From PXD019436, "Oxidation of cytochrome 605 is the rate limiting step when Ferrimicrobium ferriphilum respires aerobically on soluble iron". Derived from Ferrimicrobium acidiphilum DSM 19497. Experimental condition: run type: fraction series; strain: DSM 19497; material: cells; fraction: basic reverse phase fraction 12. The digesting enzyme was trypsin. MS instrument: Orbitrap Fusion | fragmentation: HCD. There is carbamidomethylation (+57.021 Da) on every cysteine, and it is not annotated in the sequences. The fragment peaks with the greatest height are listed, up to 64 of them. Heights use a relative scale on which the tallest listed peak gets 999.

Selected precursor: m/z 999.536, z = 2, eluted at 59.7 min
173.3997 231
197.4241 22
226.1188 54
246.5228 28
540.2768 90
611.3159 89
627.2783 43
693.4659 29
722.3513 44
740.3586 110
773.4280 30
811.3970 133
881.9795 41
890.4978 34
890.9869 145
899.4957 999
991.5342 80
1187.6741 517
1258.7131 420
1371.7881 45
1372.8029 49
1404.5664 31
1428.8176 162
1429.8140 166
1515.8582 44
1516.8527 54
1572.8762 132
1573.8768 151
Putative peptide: AEPQGSGIAPVAFELATLAR
Conf.: probable
Chemical formula: C89H144N24O28
Monoisotopic mass: 1997.0582 Da
Source protein: Electron transfer flavoprotein subunit alpha (etfA, A0A0D8FSW0)
Taxon: Ferrimicrobium acidiphilum
Termini: one end was not made by the enzyme
Fragment ions: int(PQ) (226.1188), int(PQGSGI) (540.2768), b7 (627.2783), b8-H2O (722.3513), b8 (740.3586), b9 (811.3970), y18-H2O++ (890.4978), y18-NH3++ (890.9869), y18++ (899.4957), y11 (1187.6741), y12 (1258.7131), y13 (1371.7881), y13 isotope (1372.8029), y14 (1428.8176), y14 isotope (1429.8140), y15 (1515.8582), y15 isotope (1516.8527), y16 (1572.8762), y16 isotope (1573.8768)